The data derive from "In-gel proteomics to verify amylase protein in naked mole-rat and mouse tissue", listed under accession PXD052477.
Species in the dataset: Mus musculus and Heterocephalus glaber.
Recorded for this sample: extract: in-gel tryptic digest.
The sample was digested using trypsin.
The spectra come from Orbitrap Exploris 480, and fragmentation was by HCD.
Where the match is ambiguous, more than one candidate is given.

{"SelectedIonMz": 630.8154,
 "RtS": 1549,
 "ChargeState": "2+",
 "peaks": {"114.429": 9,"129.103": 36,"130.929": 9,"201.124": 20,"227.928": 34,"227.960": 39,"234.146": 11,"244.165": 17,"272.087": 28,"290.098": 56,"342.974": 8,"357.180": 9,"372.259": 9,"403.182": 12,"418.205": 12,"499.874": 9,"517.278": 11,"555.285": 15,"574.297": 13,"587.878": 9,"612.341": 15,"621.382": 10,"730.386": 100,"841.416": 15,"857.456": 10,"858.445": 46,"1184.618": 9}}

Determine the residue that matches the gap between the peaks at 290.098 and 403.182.
Measured gap 113.084 versus residue mass 113.084: a match to leucine or isoleucine (L/I).

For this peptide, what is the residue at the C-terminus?
Arginine (R)

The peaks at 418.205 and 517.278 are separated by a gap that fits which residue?
Subtraction gives 99.073, which matches the residue mass of valine (V) (99.068).

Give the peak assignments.
y4 418.205; y5 +V 517.278; y6 +G 574.297; y8 +VG 730.386; y9 +Q 858.445; b3 +SSD 290.098; b4 +L 403.182; y8-NH3 2+ 357.180; y9-NH3 841.416; b3-H2O 272.087

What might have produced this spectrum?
{"SSDLQVGGVGGER": "99%"}

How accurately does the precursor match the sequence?
Referenced to the computed m/z of 630.8126, the error is +4.5 ppm.